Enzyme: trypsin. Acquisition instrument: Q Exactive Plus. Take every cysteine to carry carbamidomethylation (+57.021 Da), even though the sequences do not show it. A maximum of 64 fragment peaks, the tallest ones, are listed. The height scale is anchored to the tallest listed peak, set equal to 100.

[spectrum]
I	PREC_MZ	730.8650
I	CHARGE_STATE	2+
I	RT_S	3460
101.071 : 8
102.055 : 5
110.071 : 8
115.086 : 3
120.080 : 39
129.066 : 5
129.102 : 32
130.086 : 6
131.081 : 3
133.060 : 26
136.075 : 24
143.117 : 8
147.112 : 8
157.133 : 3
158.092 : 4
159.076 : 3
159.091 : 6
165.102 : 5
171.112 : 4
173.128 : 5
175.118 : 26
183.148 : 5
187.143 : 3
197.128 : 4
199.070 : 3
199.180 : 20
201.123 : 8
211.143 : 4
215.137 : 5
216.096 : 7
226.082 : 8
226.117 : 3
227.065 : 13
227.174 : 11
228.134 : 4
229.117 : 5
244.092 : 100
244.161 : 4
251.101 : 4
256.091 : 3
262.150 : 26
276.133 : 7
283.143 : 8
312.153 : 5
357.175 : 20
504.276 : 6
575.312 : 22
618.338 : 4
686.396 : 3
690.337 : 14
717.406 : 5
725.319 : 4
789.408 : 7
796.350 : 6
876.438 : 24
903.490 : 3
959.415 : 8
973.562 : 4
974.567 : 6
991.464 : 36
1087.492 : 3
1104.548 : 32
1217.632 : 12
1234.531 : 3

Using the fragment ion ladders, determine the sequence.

For precursor m/z 730.8650 and charge 2+: neutral mass 1459.715 Da.

y series from the C-terminal end, starting value H2O + H+ (19.018):
y1 175.118: +156.100 = R
y ion 504.276: +329.158 = an unresolved gap
y ion 575.312: +71.036 = A
y ion 690.337: +115.025 = D
y ion 789.408: +99.071 = V
y ion 876.438: +87.030 = S
y ion 991.464: +115.026 = D
y ion 1104.548: +113.084 = L/I
y ion 1217.632: +113.084 = L/I
From the last y ion up to MH+: 243.09 = possibly D + Q, or E + N, or G + W

b ions, from the N-terminus, starting at a proton (1.007):
b2 244.092: +243.085 = possibly D + Q, or E + N, or G + W
b3 357.175: +113.083 = L/I

Sequence with mass gaps: <gap 243.085>LLDSVDA<gap 329.158>R. I and L are not distinguished.

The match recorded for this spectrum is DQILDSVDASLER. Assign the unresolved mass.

243.085 = DQ (calculated 243.086)
329.158 = SLE (calculated 329.159)
Its calculated mass is 1459.715 Da, and the precursor gives 1459.715.

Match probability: 99%
Annotation: 101.07 (imm Q) | 102.06 (imm E) | 131.08 (int. AS-CO) | 158.09 (y(1)-NH3+) | 159.08 (int. AS) | 173.13 (int. SL-CO) | 175.12 (y(1)+) | 199.18 (int. IL-CO) | 201.12 (int. SL) | 216.10 (a(2)+) | 226.08 (b(2)-H2O+) | 227.07 (b(2)-NH3+) | 227.17 (int. IL) | 229.12 (int. LD) | 244.09 (b(2)+) | 357.18 (b(3)+) | 504.28 (y(4)+) | 575.31 (y(5)+) | 690.34 (y(6)+) | 789.41 (y(7)+) | 876.44 (y(8)+) | 991.46 (y(9)+) | 1104.55 (y(10)+) | 1217.63 (y(11)+)